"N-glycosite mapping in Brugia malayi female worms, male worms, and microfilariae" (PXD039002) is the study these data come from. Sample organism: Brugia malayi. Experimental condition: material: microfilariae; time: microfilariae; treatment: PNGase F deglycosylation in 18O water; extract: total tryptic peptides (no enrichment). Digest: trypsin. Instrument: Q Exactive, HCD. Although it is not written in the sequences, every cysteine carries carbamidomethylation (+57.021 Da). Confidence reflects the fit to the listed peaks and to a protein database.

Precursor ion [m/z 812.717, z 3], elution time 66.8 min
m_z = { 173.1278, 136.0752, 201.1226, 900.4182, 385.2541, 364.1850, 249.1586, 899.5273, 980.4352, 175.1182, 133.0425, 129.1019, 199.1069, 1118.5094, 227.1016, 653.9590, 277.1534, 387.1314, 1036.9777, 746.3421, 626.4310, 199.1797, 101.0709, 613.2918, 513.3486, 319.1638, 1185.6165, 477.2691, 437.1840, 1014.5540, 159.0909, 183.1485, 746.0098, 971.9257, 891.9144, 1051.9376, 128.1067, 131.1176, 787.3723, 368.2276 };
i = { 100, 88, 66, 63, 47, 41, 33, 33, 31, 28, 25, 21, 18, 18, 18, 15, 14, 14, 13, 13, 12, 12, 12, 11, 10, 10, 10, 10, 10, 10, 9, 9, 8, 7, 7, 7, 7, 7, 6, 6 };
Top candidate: TVYICPETGDDGNDGSELKPLR (99%)
Modifications: only the fixed ones | Molecular formula: C102H162N28O39S | Monoisotopic mass: 2435.1275 Da | Backbone bonds with an ion: 12 of 21 | Measured neutral mass: 2435.129 Da | Order not fixed by the main ion series: T1-V2, P6-E7, T8-D11, G12-N13, G15-E17, P20-L21
Peak assignments: 173.1278 [a2] | 136.0752 [Imm-Y] | 201.1226 [b2] | 900.4182 [y17++] | 385.2541 [y3] | 364.1850 [b3] | 249.1586 [internal YI-CO] | 899.5273 [y8] | 980.4352 [y18++] | 175.1182 [y1] | 133.0425 [Imm-C(cam)] | 199.1069 [internal PE-CO] | 1118.5094 [y20++] | 227.1016 [internal PE] | 277.1534 [internal YI] | 387.1314 [internal CPE] | 1036.9777 [y19++] | 746.3421 [y20+++ M+1] | 626.4310 [y5] | 513.3486 [y4] | 1185.6165 [y11] | 477.2691 [b4] | 437.1840 [internal YIC] | 1014.5540 [y9] | 746.0098 [y20+++] | 971.9257 [y18-NH3++] | 891.9144 [y17-NH3++] | 787.3723 [y15++] | 368.2276 [y3-NH3]